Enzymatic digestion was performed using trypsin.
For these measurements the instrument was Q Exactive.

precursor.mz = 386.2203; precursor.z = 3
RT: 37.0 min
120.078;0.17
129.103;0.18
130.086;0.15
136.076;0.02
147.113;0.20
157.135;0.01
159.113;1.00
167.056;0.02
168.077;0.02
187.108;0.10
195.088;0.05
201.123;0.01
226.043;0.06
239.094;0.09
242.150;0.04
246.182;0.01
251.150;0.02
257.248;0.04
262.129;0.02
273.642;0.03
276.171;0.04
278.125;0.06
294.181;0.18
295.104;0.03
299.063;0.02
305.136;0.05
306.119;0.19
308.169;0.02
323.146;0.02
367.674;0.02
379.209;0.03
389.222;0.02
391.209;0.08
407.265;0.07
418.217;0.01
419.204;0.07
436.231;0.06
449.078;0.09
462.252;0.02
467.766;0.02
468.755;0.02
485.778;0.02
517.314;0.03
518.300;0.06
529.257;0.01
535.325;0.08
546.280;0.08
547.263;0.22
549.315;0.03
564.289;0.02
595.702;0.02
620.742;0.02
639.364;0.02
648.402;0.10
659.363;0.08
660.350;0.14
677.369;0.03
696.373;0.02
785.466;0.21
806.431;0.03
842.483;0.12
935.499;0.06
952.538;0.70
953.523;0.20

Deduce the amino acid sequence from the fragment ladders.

The precursor sits at m/z 386.2203 with charge 3+, so the neutral mass is 1155.639 Da.

With water plus a proton (19.018) as the starting point, the y ladder from the C-terminus reads:
y1 147.113: +128.095 = K
y2 294.181: +147.068 = F
y3 407.265: +113.084 = L/I
y4 535.325: +128.060 = Q
y5 648.402: +113.077 = L/I
y6 785.466: +137.064 = H
y7 842.483: +57.017 = G
From the last y ion to the whole peptide (MH+): 314.16 = possibly K + W (order not shown)

Sequence with mass gaps: [314.16]GHLQLFK. Leu and Ile weigh the same, so both are written L.

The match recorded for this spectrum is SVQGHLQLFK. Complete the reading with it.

314.16: SVQ, 314.159 by calculation
Peptide mass: 1155.640 Da (calculated).

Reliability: 0.99
Peak labels: 120.078 (Imm-F) | 129.103 (y1-18) | 130.086 (y1-17) | 147.113 (y1) | 159.113 (a2) | 187.108 (b2) | 195.088 (internal-GH) | 242.150 (internal-LQ) | 251.150 (internal-HL) | 276.171 (y2-18) | 294.181 (y2) | 308.169 (internal-GHL) | 323.146 (internal-QGH) | 379.209 (internal-HLQ) | 407.265 (y3) | 436.231 (internal-QGHL) | 485.778 (y8^2) | 517.314 (y4-18) | 518.300 (y4-17) | 535.325 (y4) | 648.402 (y5) | 785.466 (y6) | 842.483 (y7) | 953.523 (y8-17)